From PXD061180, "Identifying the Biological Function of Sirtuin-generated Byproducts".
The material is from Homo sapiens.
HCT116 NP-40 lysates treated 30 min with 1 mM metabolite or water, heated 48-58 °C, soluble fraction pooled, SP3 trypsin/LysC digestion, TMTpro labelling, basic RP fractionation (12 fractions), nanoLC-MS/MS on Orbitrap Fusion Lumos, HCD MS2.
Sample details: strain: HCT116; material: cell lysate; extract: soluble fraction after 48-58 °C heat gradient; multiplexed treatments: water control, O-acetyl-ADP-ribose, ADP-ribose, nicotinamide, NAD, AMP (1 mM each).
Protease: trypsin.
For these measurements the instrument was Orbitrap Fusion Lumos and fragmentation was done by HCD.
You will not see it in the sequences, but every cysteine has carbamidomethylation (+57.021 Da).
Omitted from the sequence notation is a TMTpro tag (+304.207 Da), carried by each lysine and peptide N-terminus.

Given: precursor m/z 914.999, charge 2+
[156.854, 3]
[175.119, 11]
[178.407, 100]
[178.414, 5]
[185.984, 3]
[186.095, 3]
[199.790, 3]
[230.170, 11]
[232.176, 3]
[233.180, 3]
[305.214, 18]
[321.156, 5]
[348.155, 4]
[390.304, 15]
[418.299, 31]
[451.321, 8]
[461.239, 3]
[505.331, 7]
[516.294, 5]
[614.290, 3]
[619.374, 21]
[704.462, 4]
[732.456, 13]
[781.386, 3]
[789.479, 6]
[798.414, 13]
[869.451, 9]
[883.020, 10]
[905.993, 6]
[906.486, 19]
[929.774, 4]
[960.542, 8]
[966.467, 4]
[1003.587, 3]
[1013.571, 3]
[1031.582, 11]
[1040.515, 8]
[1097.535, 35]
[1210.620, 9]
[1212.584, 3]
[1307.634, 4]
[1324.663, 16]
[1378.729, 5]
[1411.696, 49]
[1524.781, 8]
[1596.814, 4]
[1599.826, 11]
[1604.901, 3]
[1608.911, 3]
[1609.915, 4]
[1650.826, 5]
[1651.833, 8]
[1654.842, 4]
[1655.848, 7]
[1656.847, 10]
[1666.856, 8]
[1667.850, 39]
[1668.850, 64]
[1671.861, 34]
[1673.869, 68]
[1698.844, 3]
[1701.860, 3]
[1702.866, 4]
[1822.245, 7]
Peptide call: ISNIGGNAPSYIYR (99%)
PTMs: only the fixed ones
Formula: C76[13C]7H130N20[15N]2O24
Theoretical neutral mass: 1827.9804 Da
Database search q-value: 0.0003
Protein: Translation initiation factor eIF2B subunit beta (EIF2B2, P49770)
Position in protein: 325-338
Observed mass: 1827.983 Da
Termini: one end was not made by the enzyme
Order not fixed by the main ion series: G6-N7, P9-Y11, I12-Y13
Peak annotations:
175.119,y1
305.214,cleaved tag
321.156,y2-NH3
348.155,internal PSY
390.304,a1
418.299,b1
461.239,internal PSYI
505.331,b2
619.374,b3
704.462,a4
732.456,b4
781.386,y6-NH3
789.479,b5
798.414,y6
869.451,y7
905.993,p-H2O^2
906.486,p-NH3^2
960.542,b7
966.467,y8-NH3
1003.587,a8
1013.571,b8-H2O
1031.582,b8
1040.515,y9
1097.535,y10
1210.620,y11
1307.634,y12-NH3
1324.663,y12
1378.729,b11
1411.696,y13